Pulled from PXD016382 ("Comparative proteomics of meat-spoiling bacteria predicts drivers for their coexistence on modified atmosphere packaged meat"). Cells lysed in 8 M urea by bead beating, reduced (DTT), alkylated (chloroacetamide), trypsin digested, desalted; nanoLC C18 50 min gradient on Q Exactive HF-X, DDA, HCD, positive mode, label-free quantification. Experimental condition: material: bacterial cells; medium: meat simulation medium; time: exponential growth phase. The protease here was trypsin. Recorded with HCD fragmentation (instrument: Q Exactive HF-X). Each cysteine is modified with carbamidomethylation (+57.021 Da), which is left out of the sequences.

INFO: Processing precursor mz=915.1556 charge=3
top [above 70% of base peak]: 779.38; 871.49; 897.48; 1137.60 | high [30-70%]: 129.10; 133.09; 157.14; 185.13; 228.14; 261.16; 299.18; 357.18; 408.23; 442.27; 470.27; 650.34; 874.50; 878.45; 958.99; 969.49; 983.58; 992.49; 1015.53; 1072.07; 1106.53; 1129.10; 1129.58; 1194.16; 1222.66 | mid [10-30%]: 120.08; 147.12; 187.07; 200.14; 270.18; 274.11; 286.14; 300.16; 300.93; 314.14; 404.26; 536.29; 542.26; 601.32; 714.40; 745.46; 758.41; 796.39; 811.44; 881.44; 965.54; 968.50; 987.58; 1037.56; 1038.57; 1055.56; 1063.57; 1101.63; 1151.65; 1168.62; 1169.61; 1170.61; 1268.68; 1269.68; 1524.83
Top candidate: ADLGLMLLRPELSDLNNVENQFNK
ID confidence: 0.99
Theoretical neutral mass: 2742.4011 Da
Explained intensity: 57%
From protein: Coproheme decarboxylase (hemQ, A0A1D2LJE6)
Protein positions: 68-91
Organism: Brochothrix thermosphacta
Order not fixed by the main ion series: A1-D2, P10-D14
Peaks accounted for:
y_6	779.38
y_19++	1137.60
b_9	983.58
b_4	357.18
y_18++	1072.07
b_5	470.27
y_17++	1015.53
y_9	1106.53
y_21++	1222.66
a_5	442.27
y_5	650.34
y_7	878.45
y_8	992.49
y_16++	958.99
y_2	261.16
y_19-NH3++	1129.10
y_1-H2O	129.10
internal-LN	228.14
y_3	408.23
y_20++	1194.16
y_1	147.12
b_6	601.32
b_19-H2O++	1038.57
y_18-NH3++	1063.57
b_3	300.16
internal-DLG	286.14
b_2	187.07
imm(F)	120.08
b_7	714.40
internal-LN-CO	200.14
y_4	536.29
b_21++	1168.62
b_14	1524.83